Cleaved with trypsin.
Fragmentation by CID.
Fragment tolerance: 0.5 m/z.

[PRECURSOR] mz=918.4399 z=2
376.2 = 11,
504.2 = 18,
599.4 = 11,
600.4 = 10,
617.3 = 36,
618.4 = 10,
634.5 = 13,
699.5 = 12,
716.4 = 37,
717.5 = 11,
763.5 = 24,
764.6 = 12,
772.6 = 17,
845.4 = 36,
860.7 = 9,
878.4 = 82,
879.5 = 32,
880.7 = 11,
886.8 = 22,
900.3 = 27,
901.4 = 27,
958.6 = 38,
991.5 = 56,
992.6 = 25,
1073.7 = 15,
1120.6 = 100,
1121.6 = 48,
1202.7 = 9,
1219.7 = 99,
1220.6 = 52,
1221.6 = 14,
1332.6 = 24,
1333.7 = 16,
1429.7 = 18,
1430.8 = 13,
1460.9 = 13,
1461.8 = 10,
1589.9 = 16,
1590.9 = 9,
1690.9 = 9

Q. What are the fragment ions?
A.
y(5)	634.5
y(6)	763.5
y(7)	878.4
y(8)	991.5
y(9)	1120.6
y(10)	1219.7
y(11)	1332.6
y(12)	1460.9
y(13)	1589.9
b(3)	376.2
b(4)	504.2
b(5)	617.3
b(6)	716.4
b(7)	845.4
b(8)	958.6
b(9)	1073.7
b(10)	1202.7
b(12)	1429.7
b(5)-18	599.4
b(6)-17	699.5
b(5) iso1	618.4
b(6) iso1	717.5
y(6) iso1	764.6
y(7) iso1	879.5
y(8) iso1	992.6
y(9) iso1	1121.6
y(10) iso1	1220.6
y(11) iso1	1333.7
b(12) iso1	1430.8
y(12) iso1	1461.8
y(13) iso1	1590.9

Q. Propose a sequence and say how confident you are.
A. M(ox)VEQIVELDENLMEK [firm, 99%]

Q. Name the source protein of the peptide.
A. Elongation factor G (fusA, A0A1M5ZRX4, Butyrivibrio fibrisolvens), residues 227 to 241.